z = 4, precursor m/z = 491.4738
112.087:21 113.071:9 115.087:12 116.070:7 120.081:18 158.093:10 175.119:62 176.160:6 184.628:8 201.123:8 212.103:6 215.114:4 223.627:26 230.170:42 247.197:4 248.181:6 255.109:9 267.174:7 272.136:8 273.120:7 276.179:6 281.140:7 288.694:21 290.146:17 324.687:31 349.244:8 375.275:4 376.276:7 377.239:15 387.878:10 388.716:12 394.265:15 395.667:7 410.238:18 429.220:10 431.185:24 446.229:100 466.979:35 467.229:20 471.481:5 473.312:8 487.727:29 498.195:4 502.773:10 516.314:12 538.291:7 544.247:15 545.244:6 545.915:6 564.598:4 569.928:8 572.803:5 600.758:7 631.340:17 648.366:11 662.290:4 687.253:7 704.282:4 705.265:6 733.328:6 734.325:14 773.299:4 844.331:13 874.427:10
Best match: (+229.16)-FRDQDLAS(+79.97)C(+57.02)DRDR
Probability: 99%
Also possible: n/a
Modifications: a TMT 6/10/11-plex tag on the N-terminus, phosphorylation on S8 and carbamidomethylation on C9
Molecular formula: C73[13C]4H125N25[15N]O30PS
Theoretical neutral mass: 1961.8618 Da
Precursor error: +2.2 ppm
Intensity explained: 71%
Cleavages seen: 11 of 12
Protein match: Putative RNA-binding protein Luc7-like 2 (LUC7L2, Q9Y383)
Position in protein: 340-352
Residues whose order the peaks leave open: S8-C9
Peak labels:
m/z 112.087: immonium R-NH3
m/z 120.081: immonium F
m/z 158.093: y_1-NH3
m/z 175.119: y_1
m/z 215.114: y_3-NH3++
m/z 223.627: y_3++
m/z 230.170: cleaved tag
m/z 267.174: b_2++
m/z 272.136: y_2-H2O
m/z 273.120: y_2-NH3
m/z 281.140: y_4++
m/z 290.146: y_2
m/z 324.687: b_3++
m/z 349.244: a_1
m/z 377.239: b_1
m/z 388.716: b_4++
m/z 395.667: y_6-H3PO4++
m/z 429.220: y_3-NH3
m/z 431.185: y_7-H3PO4++
m/z 446.229: b_5++
m/z 466.979: precursor-H3PO4++++
m/z 467.229: precursor-H3PO4++++ iso1
m/z 487.727: y_8-H3PO4++
m/z 502.773: b_6++
m/z 516.314: b_2-NH3
m/z 538.291: b_7++
m/z 544.247: y_4-NH3
m/z 545.244: y_9-H3PO4++
m/z 572.803: b_8-H3PO4++
m/z 631.340: b_3-NH3
m/z 648.366: b_3
m/z 704.282: y_5-NH3
m/z 874.427: b_5-NH3

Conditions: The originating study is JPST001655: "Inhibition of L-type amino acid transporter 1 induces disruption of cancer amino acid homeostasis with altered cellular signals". The sample was taken from Homo sapiens. Phosphoproteomics of three human biliary tract cancer cell lines treated briefly with the LAT1 inhibitor JPH203 versus untreated controls. Cells were treated for 15 or 30 minutes to find immediate phosphorylation signaling changes. Conditions of this sample: material: biliary tract cancer cells; strain: KKU-100; time: 30 min; extract: Fe(III)-IMAC phosphopeptide enrichment. Protein cleavage by trypsin. Data were collected on Q Exactive.